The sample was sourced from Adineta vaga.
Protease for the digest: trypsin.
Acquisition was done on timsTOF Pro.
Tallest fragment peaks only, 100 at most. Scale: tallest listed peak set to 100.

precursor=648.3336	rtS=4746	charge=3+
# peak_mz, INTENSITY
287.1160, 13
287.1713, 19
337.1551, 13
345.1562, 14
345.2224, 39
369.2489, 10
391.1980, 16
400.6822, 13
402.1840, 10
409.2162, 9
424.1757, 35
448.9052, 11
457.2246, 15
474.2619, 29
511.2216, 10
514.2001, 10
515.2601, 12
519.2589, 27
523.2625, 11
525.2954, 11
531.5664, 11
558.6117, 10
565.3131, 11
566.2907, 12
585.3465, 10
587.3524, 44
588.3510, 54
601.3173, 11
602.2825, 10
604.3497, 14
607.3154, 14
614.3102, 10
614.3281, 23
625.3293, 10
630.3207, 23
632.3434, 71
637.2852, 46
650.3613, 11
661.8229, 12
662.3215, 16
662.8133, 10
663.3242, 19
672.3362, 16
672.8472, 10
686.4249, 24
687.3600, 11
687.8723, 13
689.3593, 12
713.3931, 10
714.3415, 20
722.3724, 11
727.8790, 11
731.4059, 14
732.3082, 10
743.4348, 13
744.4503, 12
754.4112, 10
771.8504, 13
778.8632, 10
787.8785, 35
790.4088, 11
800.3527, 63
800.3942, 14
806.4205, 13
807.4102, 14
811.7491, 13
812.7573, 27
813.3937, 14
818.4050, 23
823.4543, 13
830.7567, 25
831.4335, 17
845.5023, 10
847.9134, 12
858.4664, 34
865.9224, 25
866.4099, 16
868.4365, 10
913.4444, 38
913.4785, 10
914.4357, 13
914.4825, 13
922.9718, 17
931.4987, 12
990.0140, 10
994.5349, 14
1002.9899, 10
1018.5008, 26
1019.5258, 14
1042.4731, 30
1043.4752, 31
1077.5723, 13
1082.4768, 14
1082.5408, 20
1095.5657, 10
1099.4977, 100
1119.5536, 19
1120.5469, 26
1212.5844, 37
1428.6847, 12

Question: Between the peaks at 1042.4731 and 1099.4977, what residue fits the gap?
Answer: The residue mass of glycine (G) is 57.0215, which matches the gap of 57.0246.

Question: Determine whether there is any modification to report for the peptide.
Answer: Nope.

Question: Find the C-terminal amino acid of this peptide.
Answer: Residue: methionine (M).

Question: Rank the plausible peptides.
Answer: VLGVFSQIGELYNVHHM
Confidence: 0.99
Other possibilities: nothing close

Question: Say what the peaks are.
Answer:
287.1160: y2
369.2489: b4
391.1980: int(LYN)
400.6822: y6^2
424.1757: y3
457.2246: y7^2
558.6117: y14^3
585.3465: b6-H2O
637.2852: y5
661.8229: y11-H2O^2
662.3215: y11-NH3^2
713.3931: b7-H2O
714.3415: y12^2
731.4059: b7
778.8632: y13-H2O^2
787.8785: y13^2
800.3527: y6
865.9224: y15^2
913.4444: y7
1042.4731: y8
1043.4752: y8 M+1
1082.4768: y9-NH3
1099.4977: y9
1212.5844: y10